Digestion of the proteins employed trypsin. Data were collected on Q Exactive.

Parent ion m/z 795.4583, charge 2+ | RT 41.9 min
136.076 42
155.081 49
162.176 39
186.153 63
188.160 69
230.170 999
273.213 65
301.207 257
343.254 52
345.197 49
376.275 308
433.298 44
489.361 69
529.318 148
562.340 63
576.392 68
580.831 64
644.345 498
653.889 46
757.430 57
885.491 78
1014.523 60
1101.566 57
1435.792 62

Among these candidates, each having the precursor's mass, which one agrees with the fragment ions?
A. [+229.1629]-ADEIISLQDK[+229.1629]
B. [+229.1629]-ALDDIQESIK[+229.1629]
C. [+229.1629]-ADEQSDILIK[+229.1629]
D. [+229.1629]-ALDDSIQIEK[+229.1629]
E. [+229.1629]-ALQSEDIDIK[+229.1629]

Choice B ([+229.1629]-ALDDIQESIK[+229.1629]).

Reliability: 0.99
Assignments:
  230.170 whole tag
  273.213 a1
  301.207 b1
  376.275 y1
  489.361 y2
  529.318 b3
  576.392 y3
  644.345 b4
  757.430 b5
  885.491 b6
  1014.523 b7
  1101.566 b8